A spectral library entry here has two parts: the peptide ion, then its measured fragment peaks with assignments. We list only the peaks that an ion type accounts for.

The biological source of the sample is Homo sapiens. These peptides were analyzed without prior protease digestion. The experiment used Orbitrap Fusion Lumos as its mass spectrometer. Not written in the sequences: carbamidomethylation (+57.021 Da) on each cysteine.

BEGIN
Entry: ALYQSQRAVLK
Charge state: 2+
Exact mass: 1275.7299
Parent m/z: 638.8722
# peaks
129.102,27 <y1-H2O+>
136.075,13 <imm(Y)>
147.113,24 <y1+>
157.133,18 <a2+>
185.128,14 <b2+>
260.196,29 <y2+>
801.494,32 <y7+>
918.479,39 <b8+>
929.550,20 <y8+>
1017.545,79 <b9+>
1092.613,121 <y9+>
1102.628,11 <a10+>
1130.634,67 <b10+>
1276.734,1000 <p+>
END
Assignment confidence: almost certain, 99%

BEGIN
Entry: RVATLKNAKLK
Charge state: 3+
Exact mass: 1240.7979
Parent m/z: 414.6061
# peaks
129.102,1000 <y1-H2O+>
130.086,141 <y1-NH3+>
147.113,158 <y1+>
260.196,67 <y2+>
327.212,41 <b3+>
392.245,58 <b7++>
400.267,59 <a4+>
408.602,78 <p-H2O+++>
428.260,306 <b4+>
459.328,45 <y4+>
491.811,59 <b9++>
513.350,249 <a5+>
541.345,215 <b5+>
573.371,286 <y5+>
669.444,85 <b6+>
701.466,119 <y6+>
766.462,57 <b7-NH3+>
1241.796,387 <p+>
END
Assignment confidence: almost certain, 99%

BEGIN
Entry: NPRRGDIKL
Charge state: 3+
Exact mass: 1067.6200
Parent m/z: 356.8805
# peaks
132.102,60 <y1+>
260.196,24 <y2+>
350.876,13 <p-H2O+++>
351.204,31 <p-NH3+++>
524.304,13 <b4+>
582.307,22 <int(PRRGD)>
679.326,271 <b6-NH3+>
696.355,1000 <b6+>
781.439,13 <a7+>
792.409,31 <b7-NH3+>
809.438,103 <b7+>
920.503,87 <b8-NH3+>
937.530,252 <b8+>
1068.623,55 <p+>
END
Assignment confidence: almost certain, 99%